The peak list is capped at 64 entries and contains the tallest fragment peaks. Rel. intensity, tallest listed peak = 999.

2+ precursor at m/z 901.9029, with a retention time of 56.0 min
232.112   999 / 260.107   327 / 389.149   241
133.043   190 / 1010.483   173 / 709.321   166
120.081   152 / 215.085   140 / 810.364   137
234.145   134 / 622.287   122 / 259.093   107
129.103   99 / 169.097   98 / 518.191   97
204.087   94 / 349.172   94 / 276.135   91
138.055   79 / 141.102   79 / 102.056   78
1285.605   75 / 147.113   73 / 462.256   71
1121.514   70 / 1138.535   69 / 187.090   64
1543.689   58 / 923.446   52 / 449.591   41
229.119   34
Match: C[Carbamidomethyl]VEEFQSLTSC[Carbamidomethyl]LDSK, confident, 99%
Molecular formula: C74H119N19O29S2 | Monoisotopic mass: 1801.7863 Da | Error: +2.8 ppm | Intensity explained: 86% | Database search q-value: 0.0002 | Species: Equus caballus | Neutral mass: 1801.791 Da
Assignments: y1 (147.11); y2 (234.15); y3 (349.17); y4 (462.26); y5 (622.29); y6 (709.32); y7 (810.36); y8 (923.45); y9 (1010.48); y10 (1138.54); y11 (1285.61); y13 (1543.69); b2 (260.11); b3 (389.15); b4 (518.19); y1-H2O (129.10); y10-NH3 (1121.51); a1 (133.04); a2 (232.11); VE internal (229.12); EE internal (259.09); FQ internal (276.14); imm. E (102.06); imm. F (120.08)

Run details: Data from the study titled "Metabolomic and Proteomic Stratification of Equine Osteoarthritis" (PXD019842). The sample is from Equus caballus. Sample conditions: material: synovial fluid; extract: ProteoMiner depleted. Proteolysis: trypsin. Tandem mass spectra were obtained on Q Exactive.